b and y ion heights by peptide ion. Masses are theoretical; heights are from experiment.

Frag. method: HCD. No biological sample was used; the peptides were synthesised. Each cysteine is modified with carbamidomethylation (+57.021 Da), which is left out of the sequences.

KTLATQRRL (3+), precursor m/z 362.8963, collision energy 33
[132.10,4%] y1
[288.20,3%] y2
[337.21,4%] y5²⁺
[372.73,40%] y6²⁺
[400.24,2%] b7²⁺
[429.27,37%] y7²⁺
[479.79,100%] y8²⁺
[744.45,4%] y6

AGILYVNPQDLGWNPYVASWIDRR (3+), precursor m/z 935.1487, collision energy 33
[166.11,3%] y2²⁺
[175.12,8%] y1
[242.15,41%] b3
[331.22,35%] y2
[355.23,17%] b4
[452.24,3%] y7²⁺
[518.30,11%] b5
[617.37,5%] b6
[631.84,4%] y10²⁺
[688.86,5%] y11²⁺
[731.41,2%] b7
[781.90,5%] y12²⁺
[810.41,15%] y13²⁺
[866.95,46%] y14²⁺
[903.48,2%] y7
[924.46,12%] y15²⁺
[988.49,8%] y16²⁺
[1037.02,100%] y17²⁺
[1094.04,62%] y18²⁺
[1143.57,42%] y19²⁺
[1225.11,30%] y20²⁺
[1262.66,3%] y10
[1281.65,10%] y21²⁺

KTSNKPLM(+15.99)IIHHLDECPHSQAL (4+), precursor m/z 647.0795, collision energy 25
[132.10,22%] y1
[203.14,14%] y2
[331.20,10%] y3
[385.23,5%] b7²⁺
[418.23,12%] y4
[458.75,4%] b8²⁺
[472.93,38%] b12³⁺
[510.63,30%] b13³⁺
[515.29,5%] b9²⁺
[548.97,18%] b14³⁺
[559.32,11%] b5
[640.36,48%] b11²⁺
[645.33,14%] b16³⁺
[652.34,14%] y6
[653.80,22%] y11²⁺
[676.33,10%] y17³⁺
[708.89,17%] b12²⁺
[722.33,7%] y12²⁺
[723.36,17%] b18³⁺
[752.37,24%] b19³⁺
[786.06,40%] y20³⁺
[795.06,11%] b20³⁺
[812.37,10%] y7
[818.74,31%] b21³⁺
[819.74,100%] y21³⁺
[835.41,6%] y14²⁺
[941.41,6%] y8
[1014.00,14%] y17²⁺
[1056.44,20%] y9

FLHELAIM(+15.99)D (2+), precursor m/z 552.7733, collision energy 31
[134.04,5%] y1
[261.16,2%] b2
[281.08,57%] y2
[356.19,1%] b6²⁺
[394.16,5%] y3
[398.22,15%] b3
[412.74,1%] b7²⁺
[465.20,1%] y4
[479.24,1%] y8²⁺
[486.25,1%] b8²⁺
[527.26,20%] b4
[640.35,22%] b5
[711.38,100%] b6
[824.47,43%] b7
[844.39,1%] y7
[971.50,1%] b8

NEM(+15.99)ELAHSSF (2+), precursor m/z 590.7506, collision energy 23
[166.09,35%] y1
[244.09,56%] b2
[253.12,16%] y2
[340.15,10%] y3
[391.13,24%] b3
[421.18,3%] b7²⁺
[464.70,14%] b8²⁺
[469.21,19%] y8²⁺
[477.21,33%] y4
[508.21,60%] b9²⁺
[520.17,23%] b4
[533.73,30%] y9²⁺
[548.25,45%] y5
[633.25,22%] b5
[661.33,37%] y6
[704.29,14%] b6
[790.37,51%] y7
[841.35,13%] b7
[928.38,16%] b8
[937.41,100%] y8
[1015.41,28%] b9
[1066.45,4%] y9

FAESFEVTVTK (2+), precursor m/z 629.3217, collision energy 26
[147.11,6%] y1
[219.11,90%] b2
[248.16,14%] y2
[347.23,8%] y3
[348.16,24%] b3
[412.23,4%] y7²⁺
[435.19,9%] b4
[448.28,26%] y4
[455.75,1%] y8²⁺
[520.27,3%] y9²⁺
[547.34,16%] y5
[555.79,2%] y10²⁺
[582.26,2%] b5
[676.39,32%] y6
[711.30,1%] b6
[810.37,2%] b7
[823.46,36%] y7
[910.49,77%] y8
[1039.53,100%] y9
[1110.57,30%] y10

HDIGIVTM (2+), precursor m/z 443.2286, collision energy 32
[150.06,87%] y1
[251.11,74%] y2
[253.09,60%] b2
[366.18,22%] b3
[423.20,54%] b4
[536.28,100%] b5
[635.35,36%] b6

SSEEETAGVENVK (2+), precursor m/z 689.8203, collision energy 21
[147.11,26%] y1
[175.07,12%] b2
[246.18,10%] y2
[304.11,16%] b3
[360.22,11%] y3
[433.16,27%] b4
[489.27,58%] y4
[562.20,26%] b5
[602.79,11%] y11²⁺
[645.36,100%] y6
[663.25,24%] b6
[716.39,51%] y7
[734.28,24%] b7
[817.44,70%] y8
[890.37,26%] b9
[946.48,40%] y9
[1075.53,29%] y10
[1232.53,13%] b12

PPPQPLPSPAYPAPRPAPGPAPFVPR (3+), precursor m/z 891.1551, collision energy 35
[175.12,17%] y1
[186.12,4%] y3²⁺
[195.11,36%] b2
[272.17,19%] y2
[392.23,16%] y7²⁺
[420.22,46%] b4
[469.27,4%] y9²⁺
[615.36,8%] y5
[630.36,8%] b6
[679.89,5%] y13²⁺
[715.41,3%] y14²⁺
[763.93,32%] y15²⁺
[814.45,4%] b8
[845.46,8%] y16²⁺
[880.98,6%] y17²⁺
[929.51,32%] y18²⁺
[937.53,11%] y9
[973.03,7%] y19²⁺
[1021.55,100%] y20²⁺
[1078.09,13%] y21²⁺
[1105.62,19%] y11
[1126.62,91%] y22²⁺
[1190.65,10%] y23²⁺
[1239.18,29%] y24²⁺

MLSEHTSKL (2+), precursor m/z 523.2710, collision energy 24
[132.10,4%] y1
[245.13,40%] b2
[260.20,4%] y2
[293.17,1%] y5²⁺
[332.16,4%] b3
[347.23,4%] y3
[357.69,1%] y6²⁺
[401.21,20%] y7²⁺
[448.28,8%] y4
[457.72,41%] b8²⁺
[461.21,3%] b4
[585.34,12%] y5
[598.27,6%] b5
[699.31,5%] b6
[714.38,7%] y6
[786.35,7%] b7
[801.41,100%] y7
[914.49,21%] y8